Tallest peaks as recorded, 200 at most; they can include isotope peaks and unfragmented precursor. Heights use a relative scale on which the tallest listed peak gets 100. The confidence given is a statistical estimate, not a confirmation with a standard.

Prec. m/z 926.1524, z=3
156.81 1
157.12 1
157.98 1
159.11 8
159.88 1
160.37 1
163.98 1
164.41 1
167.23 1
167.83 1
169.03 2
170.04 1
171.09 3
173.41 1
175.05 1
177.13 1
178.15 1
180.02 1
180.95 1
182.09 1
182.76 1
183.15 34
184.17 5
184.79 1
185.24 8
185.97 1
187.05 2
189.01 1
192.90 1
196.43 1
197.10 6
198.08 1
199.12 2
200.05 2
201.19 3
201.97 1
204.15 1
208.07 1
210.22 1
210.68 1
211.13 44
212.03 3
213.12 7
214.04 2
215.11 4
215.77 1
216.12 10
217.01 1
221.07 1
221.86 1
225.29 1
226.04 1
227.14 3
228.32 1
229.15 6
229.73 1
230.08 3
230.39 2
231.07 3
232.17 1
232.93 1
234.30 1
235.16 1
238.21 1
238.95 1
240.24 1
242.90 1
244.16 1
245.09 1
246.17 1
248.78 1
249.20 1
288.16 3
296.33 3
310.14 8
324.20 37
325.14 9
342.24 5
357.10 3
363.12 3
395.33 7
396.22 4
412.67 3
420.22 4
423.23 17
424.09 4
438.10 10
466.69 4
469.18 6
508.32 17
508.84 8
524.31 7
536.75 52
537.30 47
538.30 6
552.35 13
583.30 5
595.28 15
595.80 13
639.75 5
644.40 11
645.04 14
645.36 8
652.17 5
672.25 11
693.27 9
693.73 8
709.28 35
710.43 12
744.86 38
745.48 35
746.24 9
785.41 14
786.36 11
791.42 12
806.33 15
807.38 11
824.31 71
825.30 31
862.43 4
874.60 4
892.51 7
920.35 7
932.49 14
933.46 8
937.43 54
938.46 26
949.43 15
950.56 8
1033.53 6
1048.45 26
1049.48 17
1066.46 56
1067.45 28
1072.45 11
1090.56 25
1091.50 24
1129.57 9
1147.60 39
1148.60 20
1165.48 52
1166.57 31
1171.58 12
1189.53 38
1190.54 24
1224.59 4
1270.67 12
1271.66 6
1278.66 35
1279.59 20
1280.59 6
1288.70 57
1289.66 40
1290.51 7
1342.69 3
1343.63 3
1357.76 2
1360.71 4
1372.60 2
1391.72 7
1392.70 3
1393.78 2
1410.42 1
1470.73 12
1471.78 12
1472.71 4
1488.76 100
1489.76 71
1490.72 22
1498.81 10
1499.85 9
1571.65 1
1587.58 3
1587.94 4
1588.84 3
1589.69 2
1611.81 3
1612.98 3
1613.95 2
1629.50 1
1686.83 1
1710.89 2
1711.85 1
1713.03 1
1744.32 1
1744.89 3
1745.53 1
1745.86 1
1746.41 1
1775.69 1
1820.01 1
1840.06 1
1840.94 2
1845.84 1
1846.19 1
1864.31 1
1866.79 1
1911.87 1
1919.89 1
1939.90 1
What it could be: no peptide assigned
Observed mass: 2775.435 Da

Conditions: Digest: trypsin. The mass spectrometer used for acquisition was Orbitrap Fusion. MS2 resolution: low (0.5 m/z tolerance).